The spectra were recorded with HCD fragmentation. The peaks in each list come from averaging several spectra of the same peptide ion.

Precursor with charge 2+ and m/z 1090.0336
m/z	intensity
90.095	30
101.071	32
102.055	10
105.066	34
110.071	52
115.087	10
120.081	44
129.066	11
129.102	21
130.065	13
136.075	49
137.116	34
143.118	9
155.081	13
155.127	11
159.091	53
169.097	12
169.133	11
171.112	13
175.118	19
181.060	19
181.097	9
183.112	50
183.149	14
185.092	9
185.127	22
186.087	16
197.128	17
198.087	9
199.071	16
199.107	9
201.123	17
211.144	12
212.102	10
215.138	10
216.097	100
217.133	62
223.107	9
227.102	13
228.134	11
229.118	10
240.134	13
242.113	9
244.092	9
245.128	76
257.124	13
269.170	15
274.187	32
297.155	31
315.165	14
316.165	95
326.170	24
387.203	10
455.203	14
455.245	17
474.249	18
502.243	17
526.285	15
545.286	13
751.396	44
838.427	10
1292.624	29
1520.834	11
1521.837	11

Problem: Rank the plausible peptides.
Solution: {"SQVPFAWAPGWNSPQAWNK[Label:13C(6)15N(2)]": 0.99}

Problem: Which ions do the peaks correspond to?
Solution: 155.127 (y1), 269.170 (y2), 455.245 (y3), 526.285 (y4), 751.396 (y6), 838.427 (y7), 1292.624 (y11), 216.097 (b2), 315.165 (b3), 137.116 (y1-H2O), 198.087 (b2-H2O), 199.071 (b2-NH3), 297.155 (b3-H2O), 316.165 (int. PFA), 455.203 (int. PGWN), 502.243 (int. PFAW), 101.071 (imm Q), 120.081 (imm F), 159.091 (imm W)

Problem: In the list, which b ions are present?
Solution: b2 and b3.

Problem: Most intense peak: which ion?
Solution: m/z 216.097, ion b2, the first 2 residues (SQ), charge 1+.

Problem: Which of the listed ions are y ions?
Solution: y1, y2, y3, y4, y6, y7 and y11.

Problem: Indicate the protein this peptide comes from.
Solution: NADH-quinone oxidoreductase subunit G (nuoG, P33602), residues 749 to 767.